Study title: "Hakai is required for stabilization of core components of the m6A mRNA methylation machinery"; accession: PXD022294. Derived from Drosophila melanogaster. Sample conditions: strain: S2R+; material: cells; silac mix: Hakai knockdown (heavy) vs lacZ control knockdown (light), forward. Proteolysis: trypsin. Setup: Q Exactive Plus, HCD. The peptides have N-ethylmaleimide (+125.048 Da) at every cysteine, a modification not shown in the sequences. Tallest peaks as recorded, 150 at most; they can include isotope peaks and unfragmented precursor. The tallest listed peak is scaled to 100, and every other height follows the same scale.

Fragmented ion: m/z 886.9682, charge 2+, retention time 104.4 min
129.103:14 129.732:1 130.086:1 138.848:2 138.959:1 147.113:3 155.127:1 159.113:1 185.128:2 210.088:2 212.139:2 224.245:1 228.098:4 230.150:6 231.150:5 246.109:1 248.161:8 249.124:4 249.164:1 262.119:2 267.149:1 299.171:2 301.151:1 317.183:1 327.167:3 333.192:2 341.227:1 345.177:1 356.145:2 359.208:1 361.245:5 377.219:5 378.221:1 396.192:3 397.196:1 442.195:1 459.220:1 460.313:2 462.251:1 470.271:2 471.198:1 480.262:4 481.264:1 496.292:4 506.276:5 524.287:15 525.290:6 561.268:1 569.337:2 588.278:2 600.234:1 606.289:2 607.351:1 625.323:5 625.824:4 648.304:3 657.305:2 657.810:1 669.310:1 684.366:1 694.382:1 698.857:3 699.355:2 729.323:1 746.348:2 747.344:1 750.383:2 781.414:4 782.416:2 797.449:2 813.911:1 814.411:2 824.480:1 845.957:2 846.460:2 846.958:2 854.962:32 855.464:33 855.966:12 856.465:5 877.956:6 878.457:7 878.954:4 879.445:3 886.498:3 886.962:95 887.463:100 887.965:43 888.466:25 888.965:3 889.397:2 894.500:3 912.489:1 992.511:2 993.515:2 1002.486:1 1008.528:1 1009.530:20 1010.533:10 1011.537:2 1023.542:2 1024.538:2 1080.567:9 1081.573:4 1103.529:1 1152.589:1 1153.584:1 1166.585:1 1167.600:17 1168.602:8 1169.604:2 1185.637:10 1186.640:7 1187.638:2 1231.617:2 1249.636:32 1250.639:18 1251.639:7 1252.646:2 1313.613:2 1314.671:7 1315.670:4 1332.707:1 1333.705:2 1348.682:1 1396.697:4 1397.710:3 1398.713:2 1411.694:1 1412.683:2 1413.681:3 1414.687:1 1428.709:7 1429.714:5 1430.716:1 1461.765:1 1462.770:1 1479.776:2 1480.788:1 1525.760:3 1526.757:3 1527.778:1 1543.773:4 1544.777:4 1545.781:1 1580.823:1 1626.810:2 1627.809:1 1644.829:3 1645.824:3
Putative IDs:
- KTFFPEEISSM(ox)VLTK [90%]
Modified residues: oxidation on M11
Calculated monoisotopic mass: 1771.9066 Da
Mass error: +8.6 ppm
Bond coverage: 14 of 14
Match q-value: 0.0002
From protein: Heat shock 70 kDa protein cognate 4 (Hsc70-4, P11147)
Position in protein: 112-126
Protein's organism: Drosophila melanogaster
Observed mass: 1771.922 Da
Residues the ladder does not order: none
Interpreted peaks: y1-H2O = 129.103 | y1-NH3 = 130.086 | y1 = 147.113 | b2-H2O = 212.139 | b2 = 230.150 | y2 = 248.161 | internal TF = 249.124 | y2 13C = 249.164 | internal PEE = 356.145 | b3-H2O = 359.208 | y3 = 361.245 | b3 = 377.219 | b3 13C = 378.221 | internal TFF = 396.192 | internal TFF 13C = 397.196 | y4 = 460.313 | a4 = 496.292 | b4-H2O = 506.276 | b4 = 524.287 | b4 13C = 525.290 | y5 = 607.351 | y11(2+) = 625.323 | y11(2+) 13C = 625.824 | b11-H2O(2+) = 648.304 | b11(2+) = 657.305 | b11(2+) 13C = 657.810 | y6 = 694.382 | y12(2+) = 698.857 | y12(2+) 13C = 699.355 | b6 = 750.383 | y7 = 781.414 | y7 13C = 782.416 | b14(2+) = 813.911 | b14(2+) 13C = 814.411 | p-CH4SO(2+) = 854.962 | p-CH4SO(2+) 13C = 855.464 | p-CH4SO(2+) 13C2 = 855.966 | p-CH4SO(2+) 13C3 = 856.465 | p-H2O(2+) = 877.956 | p-H2O(2+) 13C = 878.457 | p-H2O(2+) 13C2 = 878.954 | p(2+) = 886.962 | p(2+) 13C = 887.463 | p(2+) 13C2 = 887.965 | p(2+) 13C3 = 888.466 | y8 = 894.500 | b8 = 992.511 | b8 13C = 993.515 | y9 = 1023.542 | y9 13C = 1024.538 | y10 = 1152.589 | y10 13C = 1153.584 | b10 = 1166.585 | y11-CH4SO = 1185.637 | y11-CH4SO 13C = 1186.640 | y11-CH4SO 13C2 = 1187.638 | y11-H2O = 1231.617 | y11 = 1249.636 | y11 13C = 1250.639 | y11 13C2 = 1251.639 | y11 13C3 = 1252.646 | b11 = 1313.613 | y12-CH4SO = 1332.707 | y12-CH4SO 13C = 1333.705 | b12-CH4SO = 1348.682 | y12 = 1396.697 | y12 13C = 1397.710 | y12 13C2 = 1398.713 | b12 = 1412.683 | b12 13C = 1413.681 | b12 13C2 = 1414.687 | b13-CH4SO = 1461.765 | b13-CH4SO 13C = 1462.770 | y13-CH4SO = 1479.776 | y13-CH4SO 13C = 1480.788 | b13 = 1525.760 | y13-NH3 = 1526.757 | y13 = 1543.773 | y13 13C = 1544.777 | y13 13C2 = 1545.781 | y14-CH4SO = 1580.823 | b14 = 1626.810 | b14 13C = 1627.809 | y14 = 1644.829 | y14 13C = 1645.824